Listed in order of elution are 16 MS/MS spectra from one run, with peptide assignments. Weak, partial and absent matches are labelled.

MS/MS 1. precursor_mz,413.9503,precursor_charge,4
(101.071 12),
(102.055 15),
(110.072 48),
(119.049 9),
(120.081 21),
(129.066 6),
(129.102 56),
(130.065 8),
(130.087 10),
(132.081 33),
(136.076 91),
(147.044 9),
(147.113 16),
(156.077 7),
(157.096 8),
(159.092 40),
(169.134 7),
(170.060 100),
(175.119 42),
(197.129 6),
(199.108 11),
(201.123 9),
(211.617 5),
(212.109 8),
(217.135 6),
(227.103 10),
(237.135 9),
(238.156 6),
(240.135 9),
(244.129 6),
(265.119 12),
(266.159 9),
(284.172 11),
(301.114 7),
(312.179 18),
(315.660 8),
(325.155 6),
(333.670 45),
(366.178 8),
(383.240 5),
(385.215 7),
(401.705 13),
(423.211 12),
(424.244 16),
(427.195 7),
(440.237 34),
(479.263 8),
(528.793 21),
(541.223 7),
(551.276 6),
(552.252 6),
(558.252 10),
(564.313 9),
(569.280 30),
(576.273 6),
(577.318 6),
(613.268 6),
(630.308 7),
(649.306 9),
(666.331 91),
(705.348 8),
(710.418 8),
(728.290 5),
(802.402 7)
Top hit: WEKEGDQLPEQHR as its M+1 isotope (prob. 0.90)
Chemical formula: C71H106N22O24
Calculated monoisotopic mass: 1650.7750 Da
Annotation: y(5) (666.331), immonium H (110.072), y(5)(2+) (333.670), y(1) (175.119), immonium W (159.092), y(3) (440.237), y(4) (569.280), y(2) (312.179), immonium E (102.055), y(3)-NH3 (423.211), immonium Q (101.071), y(5)-NH3 (649.306), y(3)-NH3(2+) (212.109), int(GDQ) (301.114), b(3)-NH3 (427.195), y(4)-NH3 (552.252), b(5)-NH3 (613.268), y(5)-NH3(2+) (325.155), b(6)-NH3 (728.290)

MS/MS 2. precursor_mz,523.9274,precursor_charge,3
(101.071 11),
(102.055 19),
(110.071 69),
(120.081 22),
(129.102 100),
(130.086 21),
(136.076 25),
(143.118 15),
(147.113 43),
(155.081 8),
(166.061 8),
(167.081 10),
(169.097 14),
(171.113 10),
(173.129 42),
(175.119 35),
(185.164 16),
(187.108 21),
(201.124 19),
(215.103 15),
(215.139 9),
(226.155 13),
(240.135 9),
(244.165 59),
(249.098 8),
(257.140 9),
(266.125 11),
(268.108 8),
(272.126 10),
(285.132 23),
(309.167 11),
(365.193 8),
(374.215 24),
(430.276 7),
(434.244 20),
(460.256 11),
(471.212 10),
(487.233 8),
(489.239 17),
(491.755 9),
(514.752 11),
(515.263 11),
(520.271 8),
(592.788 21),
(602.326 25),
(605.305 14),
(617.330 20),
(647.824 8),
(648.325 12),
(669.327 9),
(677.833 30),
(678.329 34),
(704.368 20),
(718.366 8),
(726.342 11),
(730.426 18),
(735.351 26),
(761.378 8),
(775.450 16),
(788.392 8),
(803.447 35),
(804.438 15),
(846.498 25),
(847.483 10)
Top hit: VDGLSDDHKIDAQR as its M+1 isotope (prob. 0.99)
Chemical formula: C64H105N21O25
Calculated monoisotopic mass: 1567.7590 Da
Annotation: immonium H (110.071), y(1) (175.119), y(12)(2+) M+1 (678.329), y(12)(2+) (677.833), y(13)(2+) (735.351), y(5) (602.326), y(3) (374.215), a(2) (187.108), y(10)(2+) (592.788), y(7)(2+) (434.244), y(6) (730.426), y(4) (489.239), b(2) (215.103), immonium Q (101.071), y(13)-H2O(2+) (726.342), b(3) (272.126), y(12)-NH3(2+) (669.327), y(8)(2+) (491.755)

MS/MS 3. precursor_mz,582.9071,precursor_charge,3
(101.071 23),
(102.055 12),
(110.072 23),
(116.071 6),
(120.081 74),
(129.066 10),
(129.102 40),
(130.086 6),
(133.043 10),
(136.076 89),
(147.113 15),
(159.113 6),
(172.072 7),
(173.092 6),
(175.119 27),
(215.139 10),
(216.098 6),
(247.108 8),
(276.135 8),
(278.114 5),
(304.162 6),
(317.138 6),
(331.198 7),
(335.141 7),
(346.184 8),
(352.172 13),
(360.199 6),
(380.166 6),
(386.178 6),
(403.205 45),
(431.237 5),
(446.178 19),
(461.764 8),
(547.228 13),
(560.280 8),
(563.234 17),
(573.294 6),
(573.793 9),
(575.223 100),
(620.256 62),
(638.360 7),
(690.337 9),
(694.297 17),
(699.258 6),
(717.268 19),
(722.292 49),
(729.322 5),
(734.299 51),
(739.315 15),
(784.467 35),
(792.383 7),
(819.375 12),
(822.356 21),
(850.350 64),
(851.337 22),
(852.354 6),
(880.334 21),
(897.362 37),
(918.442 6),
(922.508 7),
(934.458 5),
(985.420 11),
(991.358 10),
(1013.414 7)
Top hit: RC(+57.02)EEFQYNGC(+57.02)GGNR (prob. 0.99)
Chemical formula: C69H103N25O25S2
Calculated monoisotopic mass: 1745.6998 Da
Specificity: one end was not made by the enzyme
Annotation: b(4) (575.223), immonium Y (136.076), immonium F (120.081), b(6) (850.350), y(6) (620.256), y(7) (734.299), b(5) (722.292), y(4) (403.205), y(8) (897.362), y(1) (175.119), immonium Q (101.071), y(8)-NH3 (880.334), a(6) (822.356), y(7)-NH3 (717.268), b(3) (446.178), y(5) (563.234), a(5) (694.297), a(4) (547.228), immonium E (102.055), a(7) (985.420), immonium C(cam) (133.043), y(3) (346.184), int(FQ) (276.135), b(7) (1013.414), int(NG) (172.072), b(2) (317.138), y(4)-NH3 (386.178), int(YN) (278.114)

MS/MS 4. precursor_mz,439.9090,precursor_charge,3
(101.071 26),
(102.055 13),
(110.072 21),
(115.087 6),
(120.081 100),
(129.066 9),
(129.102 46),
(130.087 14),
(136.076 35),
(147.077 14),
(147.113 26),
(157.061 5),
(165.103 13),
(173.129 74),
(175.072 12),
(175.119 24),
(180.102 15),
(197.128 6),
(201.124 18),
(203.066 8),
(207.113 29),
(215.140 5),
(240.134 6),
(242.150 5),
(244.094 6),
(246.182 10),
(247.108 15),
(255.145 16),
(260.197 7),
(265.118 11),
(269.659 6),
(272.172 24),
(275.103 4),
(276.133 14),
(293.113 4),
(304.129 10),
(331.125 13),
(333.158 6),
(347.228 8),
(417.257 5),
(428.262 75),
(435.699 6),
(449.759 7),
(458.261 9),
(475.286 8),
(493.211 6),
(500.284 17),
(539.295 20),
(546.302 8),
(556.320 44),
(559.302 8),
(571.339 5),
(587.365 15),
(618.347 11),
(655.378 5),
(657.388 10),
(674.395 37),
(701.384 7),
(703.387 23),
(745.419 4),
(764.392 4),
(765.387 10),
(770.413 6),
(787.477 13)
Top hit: no confident match

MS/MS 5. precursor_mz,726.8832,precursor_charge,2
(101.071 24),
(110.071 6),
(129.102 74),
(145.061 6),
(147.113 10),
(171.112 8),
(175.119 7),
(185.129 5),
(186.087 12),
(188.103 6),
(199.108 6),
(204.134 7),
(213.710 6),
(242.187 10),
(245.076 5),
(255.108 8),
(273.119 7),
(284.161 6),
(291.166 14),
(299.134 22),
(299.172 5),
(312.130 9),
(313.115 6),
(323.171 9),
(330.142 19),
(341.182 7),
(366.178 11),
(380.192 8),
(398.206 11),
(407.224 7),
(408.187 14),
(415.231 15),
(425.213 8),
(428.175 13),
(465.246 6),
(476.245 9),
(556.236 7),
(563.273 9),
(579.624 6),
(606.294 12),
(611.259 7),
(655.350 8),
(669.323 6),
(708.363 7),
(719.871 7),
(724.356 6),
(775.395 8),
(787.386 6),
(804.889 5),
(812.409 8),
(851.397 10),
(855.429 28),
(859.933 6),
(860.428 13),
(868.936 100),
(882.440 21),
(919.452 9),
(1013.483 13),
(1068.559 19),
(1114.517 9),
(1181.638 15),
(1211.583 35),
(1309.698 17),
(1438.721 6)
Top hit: LKPTSSYITEGEK (prob. 0.85)
Chemical formula: C64H105N15O23
Calculated monoisotopic mass: 1451.7508 Da
Specificity: one end was not made by the enzyme
Annotation: y(1)-H2O (129.102), y(11) (1211.583), y(9) (1013.483), y(11)(2+) (606.294), b(2) (242.187), y(1) (147.113), y(10) (1114.517), y(5) (563.273)

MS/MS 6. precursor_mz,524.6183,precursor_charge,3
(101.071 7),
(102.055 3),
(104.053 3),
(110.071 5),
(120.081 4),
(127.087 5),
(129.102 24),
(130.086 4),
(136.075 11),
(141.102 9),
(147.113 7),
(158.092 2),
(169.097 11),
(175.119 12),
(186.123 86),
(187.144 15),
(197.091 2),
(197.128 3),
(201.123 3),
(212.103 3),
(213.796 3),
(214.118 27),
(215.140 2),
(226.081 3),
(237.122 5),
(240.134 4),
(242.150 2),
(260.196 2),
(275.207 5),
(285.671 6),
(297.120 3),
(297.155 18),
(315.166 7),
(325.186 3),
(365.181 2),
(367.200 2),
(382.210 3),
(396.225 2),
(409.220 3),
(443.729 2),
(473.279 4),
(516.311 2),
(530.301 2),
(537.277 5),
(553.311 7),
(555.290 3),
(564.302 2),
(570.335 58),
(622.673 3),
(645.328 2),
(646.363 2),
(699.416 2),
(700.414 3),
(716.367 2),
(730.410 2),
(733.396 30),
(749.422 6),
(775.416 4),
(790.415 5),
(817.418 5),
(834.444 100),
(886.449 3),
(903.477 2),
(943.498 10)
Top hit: QNAIQIQEEIEKK as its M+1 isotope (prob. 0.90)
Chemical formula: C67H115N19O24
Calculated monoisotopic mass: 1569.8362 Da
Annotation: y(1)-H2O (129.102), y(1) (147.113), a(1) (101.071), b(5)-H2O (537.277), y(2) (275.207), y(1)-NH3 (130.086), y(6) (775.416), b(5) (555.290), immonium E (102.055), b(2)-NH3 (226.081), b(4)-H2O (409.220), b(3)-NH3 (297.120), y(7)-NH3 (886.449), y(9)-NH3(2+) (564.302), y(7)-NH3(2+) (443.729), y(7) (903.477)

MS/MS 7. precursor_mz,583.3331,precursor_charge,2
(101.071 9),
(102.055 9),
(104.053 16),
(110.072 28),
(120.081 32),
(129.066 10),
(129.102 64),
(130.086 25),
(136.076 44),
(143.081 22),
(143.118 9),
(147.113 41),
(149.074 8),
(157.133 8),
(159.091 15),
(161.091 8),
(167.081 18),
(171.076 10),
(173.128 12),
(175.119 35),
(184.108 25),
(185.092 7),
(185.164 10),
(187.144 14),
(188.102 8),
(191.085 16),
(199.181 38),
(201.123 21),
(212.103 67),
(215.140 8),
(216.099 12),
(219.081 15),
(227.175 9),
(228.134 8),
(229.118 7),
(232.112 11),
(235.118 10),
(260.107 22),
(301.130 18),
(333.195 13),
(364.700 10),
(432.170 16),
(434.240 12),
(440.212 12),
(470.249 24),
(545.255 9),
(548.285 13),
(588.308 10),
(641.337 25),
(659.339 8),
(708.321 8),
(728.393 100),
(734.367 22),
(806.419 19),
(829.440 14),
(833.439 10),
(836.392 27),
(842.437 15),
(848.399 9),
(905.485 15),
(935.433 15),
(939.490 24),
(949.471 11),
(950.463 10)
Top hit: LIPNPENVAAK (prob. 0.75)
Annotation: y(7) (728.393), y(1)-H2O (129.102), y(1) (147.113), a(2) (199.181), y(1)-NH3 (130.086), y(9) (939.490), y(9)(2+) (470.249), y(2)-NH3 (201.123), y(8) (842.437), int(PENV) (440.212), y(7)(2+) (364.700), immonium E (102.055), b(2) (227.175)

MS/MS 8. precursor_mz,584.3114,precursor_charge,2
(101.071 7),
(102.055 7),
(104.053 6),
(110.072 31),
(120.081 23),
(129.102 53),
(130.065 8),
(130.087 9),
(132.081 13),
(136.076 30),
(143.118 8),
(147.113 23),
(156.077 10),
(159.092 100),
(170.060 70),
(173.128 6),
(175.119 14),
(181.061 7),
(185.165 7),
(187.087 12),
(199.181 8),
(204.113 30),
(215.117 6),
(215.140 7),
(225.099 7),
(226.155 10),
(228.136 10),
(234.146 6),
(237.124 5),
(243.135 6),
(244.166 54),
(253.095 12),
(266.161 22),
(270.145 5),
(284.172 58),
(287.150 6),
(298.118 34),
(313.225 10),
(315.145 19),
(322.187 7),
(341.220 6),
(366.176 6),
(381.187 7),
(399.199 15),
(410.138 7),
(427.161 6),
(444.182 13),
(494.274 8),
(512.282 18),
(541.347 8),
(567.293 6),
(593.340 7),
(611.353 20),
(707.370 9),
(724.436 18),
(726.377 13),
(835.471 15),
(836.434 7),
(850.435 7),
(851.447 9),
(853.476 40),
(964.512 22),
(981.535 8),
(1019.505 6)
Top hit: none found

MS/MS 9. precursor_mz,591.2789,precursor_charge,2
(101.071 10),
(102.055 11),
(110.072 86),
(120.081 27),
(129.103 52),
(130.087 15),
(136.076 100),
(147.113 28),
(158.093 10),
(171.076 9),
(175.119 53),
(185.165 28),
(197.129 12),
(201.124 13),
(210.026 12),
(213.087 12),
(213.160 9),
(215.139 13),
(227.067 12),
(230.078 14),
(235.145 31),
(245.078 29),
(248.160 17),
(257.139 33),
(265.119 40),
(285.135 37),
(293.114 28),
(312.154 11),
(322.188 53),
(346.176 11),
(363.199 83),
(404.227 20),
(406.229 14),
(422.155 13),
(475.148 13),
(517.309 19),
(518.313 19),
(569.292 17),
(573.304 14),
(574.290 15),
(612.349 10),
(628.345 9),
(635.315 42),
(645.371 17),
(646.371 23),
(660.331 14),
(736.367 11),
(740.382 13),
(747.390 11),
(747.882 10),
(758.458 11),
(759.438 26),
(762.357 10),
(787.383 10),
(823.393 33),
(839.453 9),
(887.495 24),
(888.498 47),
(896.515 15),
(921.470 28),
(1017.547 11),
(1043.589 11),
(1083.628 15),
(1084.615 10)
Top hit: EDISTPTDFR as its M+1 isotope (prob. 0.99)
Chemical formula: C50H77N13O20
Calculated monoisotopic mass: 1179.5408 Da
Annotation: y(1) (175.119), y(2) (322.188), y(5) (635.315), y(7) (823.393), b(2) (245.078), immonium F (120.081), b(2)-H2O (227.067), y(6) (736.367), a(1) (102.055), y(1)-NH3 (158.093)

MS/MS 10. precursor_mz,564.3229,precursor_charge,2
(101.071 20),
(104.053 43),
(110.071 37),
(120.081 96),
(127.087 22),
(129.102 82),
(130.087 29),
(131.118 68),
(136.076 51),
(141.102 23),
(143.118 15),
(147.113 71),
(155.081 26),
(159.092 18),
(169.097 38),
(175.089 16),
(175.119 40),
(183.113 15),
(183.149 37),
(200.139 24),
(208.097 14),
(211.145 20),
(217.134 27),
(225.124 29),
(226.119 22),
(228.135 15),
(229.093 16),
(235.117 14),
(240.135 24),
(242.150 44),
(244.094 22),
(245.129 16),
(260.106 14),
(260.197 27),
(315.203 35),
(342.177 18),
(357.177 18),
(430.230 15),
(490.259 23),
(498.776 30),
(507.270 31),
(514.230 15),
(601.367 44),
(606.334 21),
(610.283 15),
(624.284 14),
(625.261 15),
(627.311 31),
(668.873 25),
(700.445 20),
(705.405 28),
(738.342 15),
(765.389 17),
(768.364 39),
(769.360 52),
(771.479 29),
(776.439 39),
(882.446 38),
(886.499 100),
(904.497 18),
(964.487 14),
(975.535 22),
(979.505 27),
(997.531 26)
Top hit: IQDAVNNLIK (prob. 0.75)
Annotation: y(8) (886.499), y(1)-H2O (129.102), y(1) (147.113), b(2) (242.150), y(5) (601.367), y(9)-H2O(2+) (498.776), y(7) (771.479), b(2)-NH3 (225.124), y(1)-NH3 (130.087), y(2) (260.197), y(9)-NH3 (997.531), immonium Q (101.071), int(NNL) (342.177), b(3) (357.177), b(7)-NH3 (738.342)

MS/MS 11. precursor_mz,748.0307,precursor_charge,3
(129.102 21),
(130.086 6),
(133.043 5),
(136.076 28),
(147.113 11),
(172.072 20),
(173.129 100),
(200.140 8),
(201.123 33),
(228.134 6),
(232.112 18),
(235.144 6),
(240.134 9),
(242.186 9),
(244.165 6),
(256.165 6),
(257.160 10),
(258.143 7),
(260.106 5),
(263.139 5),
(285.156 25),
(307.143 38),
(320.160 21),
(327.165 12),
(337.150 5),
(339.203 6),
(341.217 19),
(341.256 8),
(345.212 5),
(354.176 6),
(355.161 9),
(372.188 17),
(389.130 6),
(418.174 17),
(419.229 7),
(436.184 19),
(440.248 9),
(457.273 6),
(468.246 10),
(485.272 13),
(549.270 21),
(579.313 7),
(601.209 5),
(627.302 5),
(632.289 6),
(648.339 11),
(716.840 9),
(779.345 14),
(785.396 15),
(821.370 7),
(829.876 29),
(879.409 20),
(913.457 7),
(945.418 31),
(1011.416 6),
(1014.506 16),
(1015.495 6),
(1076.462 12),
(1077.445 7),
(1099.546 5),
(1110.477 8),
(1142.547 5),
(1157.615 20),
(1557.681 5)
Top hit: no confident match

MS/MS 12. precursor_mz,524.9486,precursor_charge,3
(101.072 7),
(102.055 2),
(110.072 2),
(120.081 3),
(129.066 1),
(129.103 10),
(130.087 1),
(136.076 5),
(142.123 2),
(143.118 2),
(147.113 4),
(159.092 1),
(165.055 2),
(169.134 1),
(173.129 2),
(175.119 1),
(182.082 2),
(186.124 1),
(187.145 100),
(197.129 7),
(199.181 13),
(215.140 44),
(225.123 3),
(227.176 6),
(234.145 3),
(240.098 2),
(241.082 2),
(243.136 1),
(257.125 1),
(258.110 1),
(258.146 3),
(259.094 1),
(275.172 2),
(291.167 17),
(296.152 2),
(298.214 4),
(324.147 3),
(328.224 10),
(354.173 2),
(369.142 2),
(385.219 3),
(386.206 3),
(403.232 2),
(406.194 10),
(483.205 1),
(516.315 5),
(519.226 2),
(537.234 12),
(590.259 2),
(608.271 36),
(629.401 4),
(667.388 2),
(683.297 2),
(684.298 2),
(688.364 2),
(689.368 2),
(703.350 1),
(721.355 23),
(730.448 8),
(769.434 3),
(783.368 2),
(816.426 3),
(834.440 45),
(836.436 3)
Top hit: ELEEQNVTLLQQK as its M+1 isotope (prob. 0.99)
Chemical formula: C67H114N18O25
Calculated monoisotopic mass: 1570.8203 Da
Annotation: a(2) (215.140), y(1)-H2O (129.103), y(6) (730.448), immonium Q (101.072), y(4) (516.315), y(5) (629.401), y(1) (147.113), y(3)-NH3 (386.206), b(2)-H2O (225.123), y(3)-H2O (385.219), y(2)-NH3 (258.146), y(2) (275.172), a(1) (102.055), y(3) (403.232), b(2) (243.136), y(1)-NH3 (130.087)

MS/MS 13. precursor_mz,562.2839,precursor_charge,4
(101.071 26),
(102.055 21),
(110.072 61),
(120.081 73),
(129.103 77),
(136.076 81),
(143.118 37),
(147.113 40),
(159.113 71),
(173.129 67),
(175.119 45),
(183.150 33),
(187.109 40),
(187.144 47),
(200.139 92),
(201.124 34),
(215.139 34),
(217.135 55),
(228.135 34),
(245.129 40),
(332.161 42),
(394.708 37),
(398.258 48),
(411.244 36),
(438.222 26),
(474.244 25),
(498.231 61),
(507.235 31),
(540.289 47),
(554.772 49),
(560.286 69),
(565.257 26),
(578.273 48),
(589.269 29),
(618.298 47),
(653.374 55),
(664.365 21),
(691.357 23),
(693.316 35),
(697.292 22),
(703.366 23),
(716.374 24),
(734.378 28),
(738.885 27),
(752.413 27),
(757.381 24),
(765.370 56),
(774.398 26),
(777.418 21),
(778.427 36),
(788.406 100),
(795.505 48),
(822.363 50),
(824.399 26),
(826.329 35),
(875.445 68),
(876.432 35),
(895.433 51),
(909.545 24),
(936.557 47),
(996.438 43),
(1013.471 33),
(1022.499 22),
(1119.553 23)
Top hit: QGDREQELGLPFSPLC(+57.02)DRK as its M+1 isotope (prob. 0.90)
Chemical formula: C95H153N29O32S
Calculated monoisotopic mass: 2244.0957 Da
Annotation: y(6) (788.406), y(1)-H2O (129.103), immonium F (120.081), y(9)(2+) (560.286), y(7) (875.445), b(9)-H2O(2+) (498.231), b(10)-H2O(2+) (554.772), y(4) (578.273), b(9)-NH3 (996.438), int(PFS) (332.161), y(1) (147.113), y(6)(2+) (394.708), b(7)-NH3 (826.329), b(9) (1013.471), b(9)(2+) (507.235), y(7)(2+) (438.222), a(1) (101.071), y(5) (691.357), y(9) (1119.553), b(6)-NH3 (697.292), y(8) (1022.499), immonium E (102.055)

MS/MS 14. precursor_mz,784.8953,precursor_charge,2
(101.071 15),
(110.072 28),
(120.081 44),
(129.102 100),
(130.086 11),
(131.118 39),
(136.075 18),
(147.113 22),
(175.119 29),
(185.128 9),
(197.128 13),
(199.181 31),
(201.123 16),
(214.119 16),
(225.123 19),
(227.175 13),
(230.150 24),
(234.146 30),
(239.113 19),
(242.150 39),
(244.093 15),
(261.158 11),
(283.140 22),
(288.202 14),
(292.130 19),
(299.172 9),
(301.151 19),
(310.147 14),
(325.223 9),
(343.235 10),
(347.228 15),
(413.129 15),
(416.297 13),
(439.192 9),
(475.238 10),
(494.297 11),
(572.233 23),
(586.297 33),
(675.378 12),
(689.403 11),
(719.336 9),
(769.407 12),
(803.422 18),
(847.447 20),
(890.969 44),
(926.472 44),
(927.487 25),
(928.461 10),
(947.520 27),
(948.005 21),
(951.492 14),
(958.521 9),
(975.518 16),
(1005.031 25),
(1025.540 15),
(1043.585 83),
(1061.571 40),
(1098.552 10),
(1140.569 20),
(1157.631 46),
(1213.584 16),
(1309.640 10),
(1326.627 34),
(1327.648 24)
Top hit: IQGEDVGNNFFLSK as its M+1 isotope (prob. 0.99)
Chemical formula: C70H106N18O23
Calculated monoisotopic mass: 1566.7678 Da
Annotation: y(1)-H2O (129.102), immonium F (120.081), y(8) (926.472), b(2) (242.150), y(12) (1326.627), y(2) (234.146), y(1) (147.113), y(10) (1140.569), b(2)-NH3 (225.123), immonium Q (101.071), y(9) (1025.540), y(3) (347.228), y(4) (494.297), y(1)-NH3 (130.086), y(13)-NH3(2+) (719.336), b(3) (299.172)

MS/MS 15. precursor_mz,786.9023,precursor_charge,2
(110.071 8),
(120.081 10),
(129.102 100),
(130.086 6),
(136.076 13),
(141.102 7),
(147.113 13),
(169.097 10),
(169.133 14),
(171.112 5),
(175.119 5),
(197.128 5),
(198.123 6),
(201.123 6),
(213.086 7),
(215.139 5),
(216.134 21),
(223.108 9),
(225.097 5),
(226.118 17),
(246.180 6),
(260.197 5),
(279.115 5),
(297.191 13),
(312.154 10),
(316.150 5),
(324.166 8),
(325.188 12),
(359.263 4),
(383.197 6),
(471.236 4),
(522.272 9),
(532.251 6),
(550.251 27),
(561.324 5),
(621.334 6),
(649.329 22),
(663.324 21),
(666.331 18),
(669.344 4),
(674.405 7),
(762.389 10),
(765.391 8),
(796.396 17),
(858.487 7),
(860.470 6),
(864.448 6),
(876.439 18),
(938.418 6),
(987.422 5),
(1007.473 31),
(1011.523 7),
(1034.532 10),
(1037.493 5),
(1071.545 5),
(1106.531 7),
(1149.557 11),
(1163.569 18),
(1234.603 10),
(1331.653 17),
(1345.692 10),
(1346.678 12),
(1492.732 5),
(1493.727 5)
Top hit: AGIPAGVMNVVTC(+71.04)NR (prob. 0.70)
Annotation: y(8) (1007.473), y(5) (663.324), y(10) (1163.569), y(12)(2+) (666.331), y(7) (876.439), y(12) (1331.653), int(PAG) (226.118), int(PAGV) (325.188), y(6) (762.389), y(11) (1234.603), y(1) (175.119)

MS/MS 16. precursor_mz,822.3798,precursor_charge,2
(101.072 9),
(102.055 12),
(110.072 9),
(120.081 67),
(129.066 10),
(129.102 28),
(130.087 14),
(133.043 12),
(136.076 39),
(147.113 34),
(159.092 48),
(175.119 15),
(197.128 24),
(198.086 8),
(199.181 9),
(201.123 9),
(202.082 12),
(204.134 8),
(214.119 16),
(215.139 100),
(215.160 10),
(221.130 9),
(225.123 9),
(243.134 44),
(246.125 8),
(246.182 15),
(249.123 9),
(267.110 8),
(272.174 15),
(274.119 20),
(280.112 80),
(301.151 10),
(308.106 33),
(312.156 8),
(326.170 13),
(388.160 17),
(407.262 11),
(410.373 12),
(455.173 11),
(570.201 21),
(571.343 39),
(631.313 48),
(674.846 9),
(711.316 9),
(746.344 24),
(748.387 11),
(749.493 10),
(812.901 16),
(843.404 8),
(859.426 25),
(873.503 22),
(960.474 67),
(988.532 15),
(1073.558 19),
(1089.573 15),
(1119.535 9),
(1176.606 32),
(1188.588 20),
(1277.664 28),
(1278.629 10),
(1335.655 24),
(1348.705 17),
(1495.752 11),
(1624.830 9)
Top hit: C(+57.02)FFDITIDGENVGR as its M+1 isotope (prob. 0.99)
Chemical formula: C71H107N19O24S
Calculated monoisotopic mass: 1641.7457 Da
Annotation: a(2) (280.112), y(9) (960.474), immonium F (120.081), y(6) (631.313), b(2) (308.106), y(8) (859.426), y(12) (1335.655), y(7) (746.344), b(4) (570.201), y(11) (1188.588), y(10) (1073.558), y(1) (175.119), a(1) (133.043), immonium E (102.055), b(3) (455.173)

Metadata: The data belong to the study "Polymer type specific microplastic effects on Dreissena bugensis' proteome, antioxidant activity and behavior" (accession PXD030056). Species: Dreissena rostriformis bugensis. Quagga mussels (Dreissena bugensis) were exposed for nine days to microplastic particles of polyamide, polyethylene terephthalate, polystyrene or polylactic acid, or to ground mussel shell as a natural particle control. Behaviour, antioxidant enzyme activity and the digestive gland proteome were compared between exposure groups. Conditions of this sample: material: digestive gland. Cleaved with trypsin. What were the spectra measured on? Q Exactive HF-X.